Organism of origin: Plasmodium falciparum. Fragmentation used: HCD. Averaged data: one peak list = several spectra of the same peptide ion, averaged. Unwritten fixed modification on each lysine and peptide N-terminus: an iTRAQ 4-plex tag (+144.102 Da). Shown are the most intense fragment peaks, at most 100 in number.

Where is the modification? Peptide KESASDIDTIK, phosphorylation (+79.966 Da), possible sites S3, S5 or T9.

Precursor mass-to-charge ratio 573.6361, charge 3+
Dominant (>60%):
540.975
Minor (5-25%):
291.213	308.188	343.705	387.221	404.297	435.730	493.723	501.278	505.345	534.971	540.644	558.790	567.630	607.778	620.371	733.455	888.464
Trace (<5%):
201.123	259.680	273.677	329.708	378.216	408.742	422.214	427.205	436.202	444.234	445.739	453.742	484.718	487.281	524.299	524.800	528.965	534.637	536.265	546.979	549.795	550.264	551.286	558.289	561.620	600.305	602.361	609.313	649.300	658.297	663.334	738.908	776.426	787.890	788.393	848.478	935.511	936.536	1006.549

The site is S3, that is, KES[Phospho]ASDIDTIK. y7 at 935.511 and y8 at 1006.549: consistent with S3, not with S5. It is S3, and not T9, that fits b6 2+ at 493.723, y3 at 505.345 and y4 at 620.371.

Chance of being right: 99%
Peak labels: 273.68: b2 2+; 291.21: y1; 308.19: b3-H3PO4 2+; 343.71: b4-H3PO4 2+; 387.22: b5-H3PO4 2+; 404.30: y2; 427.21: b5-H2O 2+; 484.72: b6-H2O 2+; 493.72: b6 2+; 501.28: b7-H3PO4 2+; 505.35: y3; 540.98: prec-H3PO4 3+; 550.26: b7 2+; 558.79: b8-H3PO4 2+; 567.63: prec-H2O 3+; 602.36: y4-H2O; 607.78: b8 2+; 609.31: b9-H3PO4 2+; 620.37: y4; 649.30: b9-H2O 2+; 658.30: b9 2+; 733.46: y5; 848.48: y6; 888.46: b6-H3PO4; 935.51: y7; 1006.55: y8